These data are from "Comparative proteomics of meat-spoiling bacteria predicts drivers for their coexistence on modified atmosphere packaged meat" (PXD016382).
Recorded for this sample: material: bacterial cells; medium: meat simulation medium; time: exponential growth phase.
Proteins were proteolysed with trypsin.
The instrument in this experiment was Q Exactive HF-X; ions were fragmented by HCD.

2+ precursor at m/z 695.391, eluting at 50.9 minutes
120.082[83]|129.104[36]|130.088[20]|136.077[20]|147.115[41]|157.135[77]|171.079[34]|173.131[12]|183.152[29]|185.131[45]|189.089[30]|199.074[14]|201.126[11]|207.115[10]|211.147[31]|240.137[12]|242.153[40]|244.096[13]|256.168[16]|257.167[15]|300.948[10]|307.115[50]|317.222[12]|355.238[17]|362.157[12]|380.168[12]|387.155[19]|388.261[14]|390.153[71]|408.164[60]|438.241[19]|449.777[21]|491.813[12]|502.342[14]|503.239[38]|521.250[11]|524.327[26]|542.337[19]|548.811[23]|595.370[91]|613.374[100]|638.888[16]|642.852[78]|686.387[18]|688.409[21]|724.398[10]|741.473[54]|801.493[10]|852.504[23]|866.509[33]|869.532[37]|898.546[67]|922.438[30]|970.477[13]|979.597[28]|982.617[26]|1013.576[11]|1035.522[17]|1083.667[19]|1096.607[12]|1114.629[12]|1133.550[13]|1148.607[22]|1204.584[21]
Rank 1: (fo)-MFTLQKPQAGLK - 85%; something else - 15%
Mods: formylation on the N-terminus
Molecular formula: C63H104N16O17S
Calculated mass: 1388.7486 Da
Bonds covered: 8 of 11
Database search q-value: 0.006
Observed mass: 1388.767 Da
Residues whose order the peaks leave open: M1-F2, P7-Q8, G10-L11
What each peak is: 147.115 is y1 | 317.222 is y3 | 388.261 is y4 | 613.374 is y6 | 741.473 is y7 | 869.532 is y8 | 982.617 is y9 | 491.813 is y9 2+ | 1083.667 is y10 | 542.337 is y10 2+ | 307.115 is b2 | 408.164 is b3 | 521.250 is b4 | 129.104 is y1-H2O | 130.088 is y1-NH3 | 852.504 is y8-NH3 | 390.153 is b3-H2O | 503.239 is b4-H2O | 380.168 is a3 | 686.387 is prec-H2O 2+ | 242.153 is internal-AGL | 120.082 is Imm-F